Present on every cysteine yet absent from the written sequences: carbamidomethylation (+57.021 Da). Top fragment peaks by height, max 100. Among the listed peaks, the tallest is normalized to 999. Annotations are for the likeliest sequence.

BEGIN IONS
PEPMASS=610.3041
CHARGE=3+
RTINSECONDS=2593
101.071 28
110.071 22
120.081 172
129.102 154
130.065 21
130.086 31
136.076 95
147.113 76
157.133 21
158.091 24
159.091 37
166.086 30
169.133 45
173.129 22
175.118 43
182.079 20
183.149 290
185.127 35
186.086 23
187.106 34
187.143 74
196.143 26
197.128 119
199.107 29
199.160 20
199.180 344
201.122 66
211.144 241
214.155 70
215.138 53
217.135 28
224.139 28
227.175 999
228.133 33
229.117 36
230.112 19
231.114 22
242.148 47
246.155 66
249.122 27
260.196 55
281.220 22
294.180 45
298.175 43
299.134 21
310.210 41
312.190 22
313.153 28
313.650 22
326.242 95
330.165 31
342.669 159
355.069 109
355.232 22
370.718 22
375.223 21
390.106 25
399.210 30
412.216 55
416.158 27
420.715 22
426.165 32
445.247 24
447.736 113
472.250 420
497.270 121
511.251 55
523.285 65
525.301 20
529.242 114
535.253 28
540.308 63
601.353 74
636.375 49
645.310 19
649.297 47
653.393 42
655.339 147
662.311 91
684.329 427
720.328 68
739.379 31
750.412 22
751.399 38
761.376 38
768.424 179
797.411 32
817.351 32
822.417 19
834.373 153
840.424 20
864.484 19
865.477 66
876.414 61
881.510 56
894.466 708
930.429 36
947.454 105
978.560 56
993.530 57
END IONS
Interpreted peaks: 147.113 y1, 662.311 y6, 761.376 y7, 416.158 b4, 529.242 b5, 739.379 b7, 840.424 b8, 129.102 y1-H2O, 130.086 y1-NH3, 822.417 b8-H2O, 228.133 a3
Peptide call: PSACLPITIDVGTNNEK, 85%; another sequence or form, 15%
Bonds covered: 7 of 16
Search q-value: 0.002
Neutral mass: 1827.890 Da

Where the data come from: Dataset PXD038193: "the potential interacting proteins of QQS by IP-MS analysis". Species: Arabidopsis thaliana. The sample: material: anthers; time: flower stage 12-15; genotype: QQS overexpression (35S:QQS-Flag); extract: anti-FLAG immunoprecipitation. The protease here was trypsin. Data were collected with HCD fragmentation on LTQ.